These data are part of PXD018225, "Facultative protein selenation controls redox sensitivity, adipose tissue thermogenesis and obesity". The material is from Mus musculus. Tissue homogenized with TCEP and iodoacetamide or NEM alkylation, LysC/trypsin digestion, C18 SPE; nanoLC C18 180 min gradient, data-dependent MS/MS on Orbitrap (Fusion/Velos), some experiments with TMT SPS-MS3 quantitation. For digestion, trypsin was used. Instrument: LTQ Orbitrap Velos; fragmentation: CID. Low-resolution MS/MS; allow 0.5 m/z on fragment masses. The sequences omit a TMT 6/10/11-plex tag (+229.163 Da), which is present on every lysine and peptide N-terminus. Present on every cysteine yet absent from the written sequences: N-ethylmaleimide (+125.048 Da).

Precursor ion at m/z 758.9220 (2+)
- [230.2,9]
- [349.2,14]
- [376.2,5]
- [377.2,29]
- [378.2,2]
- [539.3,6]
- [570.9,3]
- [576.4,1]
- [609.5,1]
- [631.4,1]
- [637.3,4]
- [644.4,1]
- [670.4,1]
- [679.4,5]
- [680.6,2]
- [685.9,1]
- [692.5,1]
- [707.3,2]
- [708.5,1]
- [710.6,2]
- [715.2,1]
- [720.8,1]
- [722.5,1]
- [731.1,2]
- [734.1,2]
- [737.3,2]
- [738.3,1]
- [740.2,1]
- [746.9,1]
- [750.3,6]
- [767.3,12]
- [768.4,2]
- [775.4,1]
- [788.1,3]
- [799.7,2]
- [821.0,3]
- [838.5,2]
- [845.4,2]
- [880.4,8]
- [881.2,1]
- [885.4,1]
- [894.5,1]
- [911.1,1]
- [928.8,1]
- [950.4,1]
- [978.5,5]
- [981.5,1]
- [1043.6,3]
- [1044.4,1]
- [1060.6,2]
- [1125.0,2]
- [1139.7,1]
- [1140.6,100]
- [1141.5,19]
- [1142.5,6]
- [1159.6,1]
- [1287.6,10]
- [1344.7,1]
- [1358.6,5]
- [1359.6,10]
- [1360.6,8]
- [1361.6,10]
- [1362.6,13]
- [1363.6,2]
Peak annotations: 376.2 (y1), 539.3 (y2), 767.3 (y3), 880.4 (y4), 1043.6 (y5), 1140.6 (y6), 570.9 (y6++), 377.2 (b1), 637.3 (b3), 978.5 (b5), 1141.5 (b6), 349.2 (a1), 378.2 (b1 isotope), 768.4 (y3 isotope), 1044.4 (y5 isotope), 1142.5 (b6 isotope)
Sequence: FPYLCYK, almost certain, 99%
PTMs: only the fixed ones
Calculated mass: 1515.8202 Da
Share of listed intensity explained: 62%
Bond coverage: 6 of 6
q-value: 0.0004
Precursor neutral mass: 1515.829 Da
Residues whose order the peaks leave open: none